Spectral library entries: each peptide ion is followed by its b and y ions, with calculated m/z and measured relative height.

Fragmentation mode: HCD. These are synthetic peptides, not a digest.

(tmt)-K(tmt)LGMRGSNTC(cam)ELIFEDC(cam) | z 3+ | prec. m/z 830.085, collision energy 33
    179.048|43 y1
    294.075|42 y2
    423.118|4 y3
    522.841|1 b5^2+
    570.186|7 y4
    587.428|3 b1
    594.868|1 b7^2+
    651.889|3 b8^2+
    702.413|2 b9^2+
    782.429|5 b10^2+
    846.950|100 b11^2+
    903.492|96 b12^2+
    960.034|48 b13^2+
    1033.568|10 b14^2+
    1098.089|10 b15^2+
    1155.603|7 b16^2+

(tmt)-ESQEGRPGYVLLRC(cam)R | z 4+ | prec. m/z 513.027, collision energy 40
    175.119|43 y1
    246.129|2 y3^2+
    302.671|4 y4^2+
    335.150|17 y2
    359.213|29 b1
    378.546|10 y9^3+
    408.747|4 y6^2+
    446.245|23 b2
    449.587|50 y11^3+
    458.738|20 b6^2+
    490.279|12 y7^2+
    491.251|3 y3
    518.790|27 y8^2+
    535.288|5 y13^3+
    535.775|30 b8^2+
    564.298|13 y14^3+
    567.316|100 y9^2+
    572.319|3 b13^3+
    574.303|31 b3
    617.307|51 b9^2+
    625.663|6 b14^3+
    645.367|2 y10^2+
    666.841|27 b10^2+
    673.877|3 y11^2+
    703.346|25 b4
    717.419|4 y5
    723.383|11 b11^2+
    760.367|12 b5
    779.925|2 b12^2+
    802.428|3 y13^2+
    845.944|6 y14^2+
    979.551|3 y7

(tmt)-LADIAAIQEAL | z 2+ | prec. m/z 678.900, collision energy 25
    132.102|6 y1
    203.139|7 y2
    332.182|6 y3
    460.240|8 y4
    529.318|4 b3
    573.324|2 y5
    642.402|7 b4
    713.440|23 b5
    784.477|100 b6
    897.561|72 b7
    1025.619|15 b8
    1154.662|5 b9

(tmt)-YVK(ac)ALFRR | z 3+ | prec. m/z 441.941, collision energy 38
    175.119|100 y1
    296.190|4 y4^2+
    331.220|4 y2
    331.708|11 y5^2+
    393.234|58 b1
    416.761|7 y6^2+
    466.295|9 y7^2+
    478.288|7 y3
    492.302|42 b2
    575.353|42 b7^2+
    591.373|6 y4
    662.407|34 b3
    733.445|18 b4
    846.529|5 b5

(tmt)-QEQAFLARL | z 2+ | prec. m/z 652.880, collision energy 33
    132.102|3 y1
    288.203|9 y2
    358.229|50 b1
    359.240|14 y3
    472.324|8 y4
    474.269|4 y8^2+
    487.271|47 b2
    587.333|100 b8^2+
    615.330|21 b3
    619.393|9 y5
    686.367|51 b4
    690.430|12 y6
    818.488|25 y7
    833.435|49 b5
    946.520|24 b6
    947.531|34 y8
    1017.557|15 b7

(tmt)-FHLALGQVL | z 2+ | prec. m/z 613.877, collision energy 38
    132.102|5 y1
    231.170|10 y2
    349.713|100 b4^2+
    377.239|9 b1
    406.255|25 b5^2+
    434.766|26 b6^2+
    498.795|18 b7^2+
    514.298|45 b2
    627.382|20 b3
    698.419|30 b4
    811.503|7 b5
    868.524|12 b6
    996.583|6 b7